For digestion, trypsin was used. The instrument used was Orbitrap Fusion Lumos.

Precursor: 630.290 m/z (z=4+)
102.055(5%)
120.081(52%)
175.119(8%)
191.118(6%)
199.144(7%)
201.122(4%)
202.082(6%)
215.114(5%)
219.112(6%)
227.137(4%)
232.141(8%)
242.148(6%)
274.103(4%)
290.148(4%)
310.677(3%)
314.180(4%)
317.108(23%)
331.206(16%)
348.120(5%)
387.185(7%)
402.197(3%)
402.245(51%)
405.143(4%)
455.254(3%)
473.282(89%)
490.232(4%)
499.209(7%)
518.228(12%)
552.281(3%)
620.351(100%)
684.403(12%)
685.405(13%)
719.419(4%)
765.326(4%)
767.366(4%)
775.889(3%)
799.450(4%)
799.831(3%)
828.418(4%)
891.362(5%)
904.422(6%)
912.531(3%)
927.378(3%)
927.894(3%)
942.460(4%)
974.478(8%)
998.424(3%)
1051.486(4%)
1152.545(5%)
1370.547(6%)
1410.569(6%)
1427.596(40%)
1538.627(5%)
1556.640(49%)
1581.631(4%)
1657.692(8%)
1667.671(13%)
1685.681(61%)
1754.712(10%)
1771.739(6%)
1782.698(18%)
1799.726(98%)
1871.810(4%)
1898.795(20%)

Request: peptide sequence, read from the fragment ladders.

Precursor record: m/z 630.290 | charge 4+ | neutral mass 2517.131 Da.

y series from the C-terminal end, starting value H2O + H+ (19.018):
y1 175.119: +156.101 = R
y2 232.141: +57.022 = G
y3 331.206: +99.065 = V
y4 402.245: +71.039 = A
y5 473.282: +71.037 = A
y6 620.351: +147.069 = F
y7 719.419: +99.068 = V
Difference between MH+ and the last y ion: 1798.72 = a gap, not read here

b series read N-terminus first; origin at a proton (1.007):
b2 202.082: +201.075 = maybe N + S; order not shown
b3 317.108: +115.026 = D
b ion 767.366: +450.258 = a gap, not read here
b ion 904.422: +137.056 = H
b ion 1051.486: +147.064 = F
b ion 1152.545: +101.059 = T
b ion 1427.596: +275.051 = maybe C(+57.02) + D; order not shown
b ion 1556.640: +129.044 = E
b ion 1685.681: +129.041 = E
b ion 1799.726: +114.045 = N
b ion 1898.795: +99.069 = V

What the steps support is <201.075>D<450.258>HFT<275.051>EENVFAAVGR; they leave the rest open.

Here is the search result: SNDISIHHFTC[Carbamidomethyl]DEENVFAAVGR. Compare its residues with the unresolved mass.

201.075 Da is SN, whose residues add up to 201.075.
450.258 Da is ISIH, whose residues add up to 450.259.
275.051 Da is C[Carbamidomethyl]D, whose residues add up to 275.058.
The whole peptide comes to 2517.134 Da, against 2517.131 measured.

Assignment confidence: secure, 99%
Assigned peaks: 102.055 imm(E); 120.081 imm(F); 175.119 y1; 191.118 internal FA-28; 201.122 internal IS; 202.082 b2; 215.114 y2-17; 219.112 internal FA; 232.141 y2; 242.148 internal AAV; 290.148 internal FAA; 310.677 y6^2; 314.180 y3-17; 317.108 b3; 331.206 y3; 402.245 y4; 473.282 y5; 490.232 internal ENVF; 499.209 b5-18; 620.351 y6; 719.419 y7; 767.366 b7; 891.362 b15-18^2; 904.422 b8; 1051.486 b9; 1152.545 b10; 1410.569 b12-17; 1427.596 b12; 1538.627 b13-18; 1556.640 b13; 1657.692 a14; 1667.671 b14-18; 1685.681 b14; 1771.739 a15; 1782.698 b15-17; 1799.726 b15; 1871.810 y16-17; 1898.795 b16